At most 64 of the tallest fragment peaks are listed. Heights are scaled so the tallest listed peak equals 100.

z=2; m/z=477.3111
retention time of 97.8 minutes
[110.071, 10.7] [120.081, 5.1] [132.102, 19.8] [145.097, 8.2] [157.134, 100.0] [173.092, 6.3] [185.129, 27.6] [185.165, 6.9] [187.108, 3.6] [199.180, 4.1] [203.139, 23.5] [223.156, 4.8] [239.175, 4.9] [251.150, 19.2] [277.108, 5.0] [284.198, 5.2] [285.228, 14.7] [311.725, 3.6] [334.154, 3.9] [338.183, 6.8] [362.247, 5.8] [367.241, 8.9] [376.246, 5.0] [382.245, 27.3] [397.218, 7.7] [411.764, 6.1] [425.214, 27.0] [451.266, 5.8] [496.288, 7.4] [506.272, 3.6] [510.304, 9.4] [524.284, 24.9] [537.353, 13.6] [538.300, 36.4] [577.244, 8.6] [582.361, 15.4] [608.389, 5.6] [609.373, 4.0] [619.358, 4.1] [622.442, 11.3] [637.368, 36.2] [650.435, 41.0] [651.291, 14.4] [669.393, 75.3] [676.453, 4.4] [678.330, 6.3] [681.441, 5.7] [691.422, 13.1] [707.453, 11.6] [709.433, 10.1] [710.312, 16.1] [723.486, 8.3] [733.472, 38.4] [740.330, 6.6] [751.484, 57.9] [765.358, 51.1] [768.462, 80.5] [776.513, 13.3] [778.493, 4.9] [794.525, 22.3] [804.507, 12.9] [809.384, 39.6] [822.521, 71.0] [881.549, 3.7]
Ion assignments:
132.102  y1 +L
203.139  y2 +A
537.353  b5
650.435  b6 +L
751.484  b7 +T
376.246  b7++
822.521  b8 +A
411.764  b8++
733.472  b7-H2O
367.241  b7-H2O++
804.507  b8-H2O
622.442  a6
723.486  a7
794.525  a8
Sequence: GPRLLLTAL
Confidence: secure
Chemical formula: C44H80N12O11
Monoisotopic mass: 952.6070 Da
Precursor mass error: +0.7 ppm
Matched intensity: 29%
Backbone bonds with an ion: 4 of 8
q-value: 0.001
Protein's organism: Homo sapiens
Precursor neutral mass: 952.608 Da
Residues the ladder does not order: G1-L5
Probably co-isolated: ALVSSLHLL/2 at m/z 476.80, with b2 185.129, b3 284.198, y3 382.245, y5 582.361, y6 669.393, y7 768.462, y8 881.549

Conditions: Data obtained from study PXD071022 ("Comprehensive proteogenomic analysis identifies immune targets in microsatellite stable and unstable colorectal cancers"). Sample source (organism): Homo sapiens. Experimental condition: material: primary tumor tissue (colon); clinical group: colorectal adenocarcinoma; extract: HLA class I peptides (W6/32 immunoprecipitation). These peptides were analyzed without prior protease digestion. The peptides were measured on Orbitrap Ascend.